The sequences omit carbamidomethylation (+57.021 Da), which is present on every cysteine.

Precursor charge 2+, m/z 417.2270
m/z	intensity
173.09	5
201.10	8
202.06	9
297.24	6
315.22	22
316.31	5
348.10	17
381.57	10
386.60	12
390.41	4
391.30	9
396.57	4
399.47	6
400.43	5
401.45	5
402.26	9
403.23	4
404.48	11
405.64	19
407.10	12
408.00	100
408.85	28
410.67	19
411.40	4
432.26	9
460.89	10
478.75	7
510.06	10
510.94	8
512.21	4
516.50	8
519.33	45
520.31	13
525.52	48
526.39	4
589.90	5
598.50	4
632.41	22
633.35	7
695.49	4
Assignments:
prec-H2O²⁺	408.00
y5	519.33
b3	315.22
y6	632.41
y5 iso1	520.31
b2	202.06
y4	432.26
b4	402.26
y6 iso1	633.35
b3-H2O	297.24
Best hit: NSISGLSR, high, 90%
Molecular formula: C33H60N12O13
Precursor mass error: -1.0 ppm
Cleavages seen: 3 of 7
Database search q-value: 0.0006
Residues whose order the peaks leave open: N1-S2, G5-R8

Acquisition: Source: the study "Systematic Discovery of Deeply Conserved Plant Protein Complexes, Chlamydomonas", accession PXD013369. The material is from Chlamydomonas reinhardtii. The sample: run type: fraction series; strain: UTEX 2337 (cell wall-less); material: whole cells; extract: nuclear extract (CelLytic PN kit); method: size exclusion fractionation (BioSep-SEC-s4000), Orbitrap Fusion; fraction: 27. The digest was prepared with trypsin. Fragment masses are of low resolution, good to about 0.5 m/z.